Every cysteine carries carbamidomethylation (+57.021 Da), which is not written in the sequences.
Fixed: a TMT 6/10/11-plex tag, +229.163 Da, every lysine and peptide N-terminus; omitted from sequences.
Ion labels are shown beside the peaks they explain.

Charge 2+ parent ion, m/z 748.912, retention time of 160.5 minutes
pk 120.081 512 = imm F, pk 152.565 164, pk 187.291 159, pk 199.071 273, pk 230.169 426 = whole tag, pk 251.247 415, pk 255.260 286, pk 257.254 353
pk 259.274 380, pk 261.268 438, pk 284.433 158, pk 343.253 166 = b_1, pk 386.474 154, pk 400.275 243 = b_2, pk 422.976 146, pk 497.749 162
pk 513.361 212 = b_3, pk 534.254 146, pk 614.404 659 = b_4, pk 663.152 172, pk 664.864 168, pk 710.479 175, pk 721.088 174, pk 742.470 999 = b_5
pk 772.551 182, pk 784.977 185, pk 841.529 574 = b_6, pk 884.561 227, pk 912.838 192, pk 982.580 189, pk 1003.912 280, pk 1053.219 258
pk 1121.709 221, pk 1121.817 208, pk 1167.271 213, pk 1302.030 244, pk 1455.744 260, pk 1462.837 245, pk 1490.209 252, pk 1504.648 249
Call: LGLTQVSSTFQS (near certain)
Modifications: only the fixed ones
Calculated monoisotopic mass: 1495.8085 Da
Protein: EF-hand domain-containing protein (MGAL_10B030447, A0A8B6F888)
Location: 130-141

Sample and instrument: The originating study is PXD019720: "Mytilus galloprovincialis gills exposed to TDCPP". Sample: Mytilus galloprovincialis. Recorded for this sample: run type: fraction series; material: gills; mixed conditions: control, solvent control (acetone) and TDCPP 10 µg/L at 7 and 28 days; extract: high pH reversed-phase peptide fraction; fraction: fraction 6. The sample was digested using trypsin. Mass spectrometer used: LTQ Orbitrap Elite.